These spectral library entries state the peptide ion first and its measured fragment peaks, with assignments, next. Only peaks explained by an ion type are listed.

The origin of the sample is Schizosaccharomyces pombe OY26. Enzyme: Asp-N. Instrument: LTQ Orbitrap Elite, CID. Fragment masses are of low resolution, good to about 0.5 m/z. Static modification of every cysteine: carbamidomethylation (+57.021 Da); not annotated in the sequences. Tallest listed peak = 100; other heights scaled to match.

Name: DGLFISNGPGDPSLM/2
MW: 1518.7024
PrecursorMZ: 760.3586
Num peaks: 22
286.05 17 b3
433.31 23 b4
447.24 54 y4
518.16 18 a5
546.21 45 b5
615.30 11 b6-H2O
633.40 12 b6
716.30 28 y7
729.43 17 b7-H2O
773.58 21 y8
804.38 20 b8
887.46 20 y9
957.38 11 y10-NH3
974.37 100 y10
1055.33 11 b11-H2O
1073.48 89 b11
1074.48 25 b11 iso1
1087.59 22 y11
1234.48 9 y12
1239.66 15 b13-H2O
1257.51 14 b13
1370.60 14 b14
Reliability: very strong, 99%

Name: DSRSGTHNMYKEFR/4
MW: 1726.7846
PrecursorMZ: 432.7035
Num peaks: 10
322.24 61 y2
371.04 44 b7++
375.86 44 y8+++
451.25 67 y3
452.20 25 y3 iso1
494.31 100 y7++
562.80 27 y8++
575.48 22 b10++
579.31 19 y4
742.37 9 y5
Reliability: very strong, 99%

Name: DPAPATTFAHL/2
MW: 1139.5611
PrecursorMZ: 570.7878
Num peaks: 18
213.12 11 b2
266.16 13 b3-H2O
284.06 34 b3
420.36 10 y8-H2O++
429.20 31 y8++
452.22 3 b5
464.77 33 y9++
487.35 7 y4
513.33 9 y10++
588.38 7 y5
589.28 3 y5 iso1
689.30 12 y6
760.32 8 y7
761.28 4 y7 iso1
857.40 100 y8
858.42 41 y8 iso1
928.48 8 y9
929.45 4 y9 iso1
Reliability: very strong, 99%